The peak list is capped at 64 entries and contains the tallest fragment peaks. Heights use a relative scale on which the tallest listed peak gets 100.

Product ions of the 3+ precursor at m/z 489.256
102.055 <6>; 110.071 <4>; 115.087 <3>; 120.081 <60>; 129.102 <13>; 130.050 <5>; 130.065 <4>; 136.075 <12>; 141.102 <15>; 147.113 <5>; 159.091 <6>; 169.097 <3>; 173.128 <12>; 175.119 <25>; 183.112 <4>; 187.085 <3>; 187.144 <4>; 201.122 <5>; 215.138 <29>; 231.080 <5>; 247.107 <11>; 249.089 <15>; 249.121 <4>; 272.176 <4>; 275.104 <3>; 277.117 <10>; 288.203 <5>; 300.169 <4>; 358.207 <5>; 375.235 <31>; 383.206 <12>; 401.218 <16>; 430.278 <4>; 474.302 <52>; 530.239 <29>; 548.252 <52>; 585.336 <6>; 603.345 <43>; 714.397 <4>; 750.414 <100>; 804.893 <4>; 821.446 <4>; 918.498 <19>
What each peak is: 175.119 (y1 +R); 288.203 (y2 +L); 375.235 (y3 +S); 474.302 (y4 +V); 603.345 (y5 +E); 750.414 (y6 +F); 821.446 (y7 +A); 918.498 (y8 +P); 300.169 (b2 +LW); 401.218 (b3 +T); 548.252 (b4 +M(ox)); 358.207 (y3-NH3); 585.336 (y5-H2O); 383.206 (b3-H2O); 530.239 (b4-H2O); 272.176 (a2); 141.102 (int. PA-CO); 169.097 (int. PA); 173.128 (int. SL-CO); 183.112 (int. SL-H2O); 201.122 (int. SL); 231.080 (int. TM(ox)-H2O); 249.089 (int. TM(ox)); 249.121 (int. FE-CO); 277.117 (int. FE); 102.055 (E immonium); 120.081 (F immonium); 159.091 (W immonium)
Assignment: LWTM(ox)PAFEVSLR - 99%
PTMs: oxidation on M4; Intensity explained: 84%; Bond coverage: 10 of 11; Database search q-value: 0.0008; Precursor neutral mass: 1464.746 Da; Order not shown by the fragments: L1-W2

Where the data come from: The proteins were cleaved with trypsin. Instrument for these spectra: Q Exactive Plus.